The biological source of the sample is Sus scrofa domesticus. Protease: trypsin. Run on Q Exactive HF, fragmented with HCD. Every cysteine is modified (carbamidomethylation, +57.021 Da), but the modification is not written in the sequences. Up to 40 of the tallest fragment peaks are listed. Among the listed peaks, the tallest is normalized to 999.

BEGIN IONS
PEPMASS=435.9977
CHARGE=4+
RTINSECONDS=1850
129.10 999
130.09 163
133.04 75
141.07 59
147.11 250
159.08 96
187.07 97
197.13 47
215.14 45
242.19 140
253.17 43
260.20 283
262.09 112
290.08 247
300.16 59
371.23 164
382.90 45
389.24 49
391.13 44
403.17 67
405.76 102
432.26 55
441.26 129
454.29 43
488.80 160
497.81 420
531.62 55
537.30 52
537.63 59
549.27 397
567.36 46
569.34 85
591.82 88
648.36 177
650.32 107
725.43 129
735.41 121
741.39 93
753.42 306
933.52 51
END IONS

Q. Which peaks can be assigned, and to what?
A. 147.11 = y1 +K | 260.20 = y2 +I | 389.24 = y3 +E | 549.27 = y4 +C | 650.32 = y5 +T | 242.19 = b2 +LK | 405.76 = b7(2+) | 454.29 = b8(2+) +P | 497.81 = b9(2+) +S | 741.39 = b13(2+) | 129.10 = y1-H2O | 130.09 = y1-NH3 | 371.23 = y3-H2O | 591.82 = y10-H2O(2+) | 648.36 = y11-H2O(2+) | 488.80 = b9-H2O(2+) | 159.08 = internal GE-CO | 187.07 = internal GE | 262.09 = internal TC | 290.08 = internal CE | 300.16 = internal GEL | 391.13 = internal TCE | 403.17 = internal CEI | 133.04 = imm(C(cam))

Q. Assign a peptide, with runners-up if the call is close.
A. LKGELLRPSPTCEIK
Chance of being right: 0.99
Runners-up: none